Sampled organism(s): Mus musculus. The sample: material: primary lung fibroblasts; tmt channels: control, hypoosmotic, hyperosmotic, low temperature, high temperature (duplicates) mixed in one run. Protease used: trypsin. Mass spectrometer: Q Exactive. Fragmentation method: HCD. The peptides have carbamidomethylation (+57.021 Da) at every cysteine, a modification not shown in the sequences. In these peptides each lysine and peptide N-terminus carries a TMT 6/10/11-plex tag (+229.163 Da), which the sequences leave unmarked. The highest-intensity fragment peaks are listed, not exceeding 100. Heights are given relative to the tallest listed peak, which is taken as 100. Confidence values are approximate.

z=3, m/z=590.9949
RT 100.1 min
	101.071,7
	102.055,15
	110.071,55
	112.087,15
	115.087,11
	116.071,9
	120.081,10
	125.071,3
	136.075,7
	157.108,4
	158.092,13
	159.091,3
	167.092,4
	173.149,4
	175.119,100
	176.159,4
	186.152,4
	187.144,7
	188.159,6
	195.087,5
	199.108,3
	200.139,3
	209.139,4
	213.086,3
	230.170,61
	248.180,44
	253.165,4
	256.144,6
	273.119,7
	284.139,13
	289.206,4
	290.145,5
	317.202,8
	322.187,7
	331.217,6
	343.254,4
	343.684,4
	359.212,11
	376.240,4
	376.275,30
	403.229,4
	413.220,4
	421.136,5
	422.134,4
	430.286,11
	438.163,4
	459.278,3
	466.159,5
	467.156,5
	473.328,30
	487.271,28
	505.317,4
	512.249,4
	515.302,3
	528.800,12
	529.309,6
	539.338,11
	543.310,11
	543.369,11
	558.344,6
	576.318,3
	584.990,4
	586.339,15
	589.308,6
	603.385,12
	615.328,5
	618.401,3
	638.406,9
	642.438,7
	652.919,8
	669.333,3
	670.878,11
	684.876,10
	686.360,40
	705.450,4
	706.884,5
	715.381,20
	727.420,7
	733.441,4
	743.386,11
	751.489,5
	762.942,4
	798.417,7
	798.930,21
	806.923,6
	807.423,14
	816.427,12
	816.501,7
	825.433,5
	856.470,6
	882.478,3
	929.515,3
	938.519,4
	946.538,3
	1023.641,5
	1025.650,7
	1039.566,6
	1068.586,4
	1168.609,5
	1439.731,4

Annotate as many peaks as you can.
175.12 y1 +R, 290.15 y2 +D, 403.23 y3 +I, 589.31 y4 +W, 686.36 y5 +P, 343.68 y5(2+), 528.80 y8(2+) +TLR, 706.88 y11(2+) +QVE, 359.21 b1 +E, 487.27 b2 +Q, 586.34 b3 +V, 715.38 b4 +E, 816.43 b5 +T, 929.52 b6 +L, 543.31 b7(2+) +R, 684.88 b9(2+) +PW, 798.93 b11(2+) +ID, 157.11 y1-18, 158.09 y1-17, 273.12 y2-17, 669.33 y5-17, 825.43 y6-17, 413.22 y6-17(2+), 938.52 y7-17, 1039.57 y8-17, 1168.61 y9-17, 798.42 b5-18, 1068.59 b7-17, 331.22 a1, 459.28 a2, 558.34 a3, 584.99 prec-18(3+), 512.25 int(PWID), 101.07 Imm-Q, 102.06 Imm-E, 112.09 Imm-R-17, 159.09 Imm-W, 230.17 tag ion

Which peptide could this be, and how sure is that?
EQVETLRPWIDR, 0.99